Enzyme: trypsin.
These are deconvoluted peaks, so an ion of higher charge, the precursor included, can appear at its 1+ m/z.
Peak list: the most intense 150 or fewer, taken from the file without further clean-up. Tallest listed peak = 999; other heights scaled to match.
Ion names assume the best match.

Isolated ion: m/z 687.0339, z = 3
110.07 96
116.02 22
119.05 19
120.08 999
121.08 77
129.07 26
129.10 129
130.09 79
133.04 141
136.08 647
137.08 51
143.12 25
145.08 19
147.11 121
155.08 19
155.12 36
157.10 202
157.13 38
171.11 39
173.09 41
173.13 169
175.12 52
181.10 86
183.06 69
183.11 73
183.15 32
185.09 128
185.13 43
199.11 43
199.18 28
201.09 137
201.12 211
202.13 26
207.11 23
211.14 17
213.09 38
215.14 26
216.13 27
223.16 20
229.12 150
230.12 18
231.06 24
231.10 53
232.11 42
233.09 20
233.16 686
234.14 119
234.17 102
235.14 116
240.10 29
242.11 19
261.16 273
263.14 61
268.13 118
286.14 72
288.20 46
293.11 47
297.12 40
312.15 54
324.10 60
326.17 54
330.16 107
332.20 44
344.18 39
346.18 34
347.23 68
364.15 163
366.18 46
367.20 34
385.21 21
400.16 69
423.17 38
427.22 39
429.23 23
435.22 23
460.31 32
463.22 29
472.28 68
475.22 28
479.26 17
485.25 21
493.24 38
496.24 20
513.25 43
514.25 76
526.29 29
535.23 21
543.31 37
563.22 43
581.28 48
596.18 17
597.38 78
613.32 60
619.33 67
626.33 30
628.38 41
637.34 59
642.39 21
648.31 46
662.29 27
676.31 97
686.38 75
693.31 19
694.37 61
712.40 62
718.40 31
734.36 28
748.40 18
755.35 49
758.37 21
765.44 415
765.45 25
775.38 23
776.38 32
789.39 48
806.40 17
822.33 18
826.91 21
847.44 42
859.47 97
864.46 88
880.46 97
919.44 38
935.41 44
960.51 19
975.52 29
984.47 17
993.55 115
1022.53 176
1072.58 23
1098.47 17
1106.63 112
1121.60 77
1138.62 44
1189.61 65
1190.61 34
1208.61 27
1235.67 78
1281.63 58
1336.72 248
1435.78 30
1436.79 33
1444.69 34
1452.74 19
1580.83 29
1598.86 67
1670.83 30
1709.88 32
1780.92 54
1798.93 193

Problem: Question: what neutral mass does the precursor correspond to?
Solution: Neutral mass: 2058.080 Da; formula: (m/z − 1.00728) × 3.

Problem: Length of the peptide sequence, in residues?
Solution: Residues: 17.

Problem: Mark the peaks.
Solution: y1 +K (147.11), y4 +PID (472.28), y5 +R (628.38), y6 +H (765.44), y7 +D (880.46), y8 +I (993.55), y9 +I (1106.63), y10 +E (1235.67), y11 +T (1336.72), y12 +V (1435.78), y12^2 (718.40), y13 +Y (1598.86), y14^2 +E (864.46), y15 +A (1798.93), b2 +FL (261.16), b3 +A (332.20), y1-H2O (129.10), y1-NH3 (130.09), y13-H2O (1580.83), y14-H2O (1709.88), b15-NH3 (1780.92), a2 (233.16), internal LA-CO (157.13), internal AE-CO (173.09), internal VT-CO (173.13), internal VT-H2O (183.11), internal PI-CO (183.15), internal LA (185.13), internal AE (201.09), internal VT (201.12), internal PI (211.14), internal TE-H2O (213.09), internal ID (229.12), internal TE (231.10), internal YV-CO (235.14), internal YV (263.14), internal EY (293.11), internal VTE-H2O (312.15), internal PID (326.17), internal VTE (330.16), internal TEI (344.18), internal AEY (364.15), internal IDH (366.18), internal AEYV (463.22), internal IIDH (479.26), Imm-H (110.07), Imm-F (120.08), Imm-Y (136.08), Imm-F 13C (121.08), Imm-Y 13C (137.08), internal VT 13C (202.13), internal ID 13C (230.12), a2 13C (234.17), y12 13C (1436.79)

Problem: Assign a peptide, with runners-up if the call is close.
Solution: FLAEYVTEIIDHRPIDK (prob. 99%)

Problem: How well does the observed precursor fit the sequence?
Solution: Taking 687.0335 as the calculated m/z, the error equals +0.6 ppm.

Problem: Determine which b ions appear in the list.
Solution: b2 and b3.

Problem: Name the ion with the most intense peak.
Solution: The m/z 120.08 peak is Imm-F, meaning the immonium ion of phenylalanine.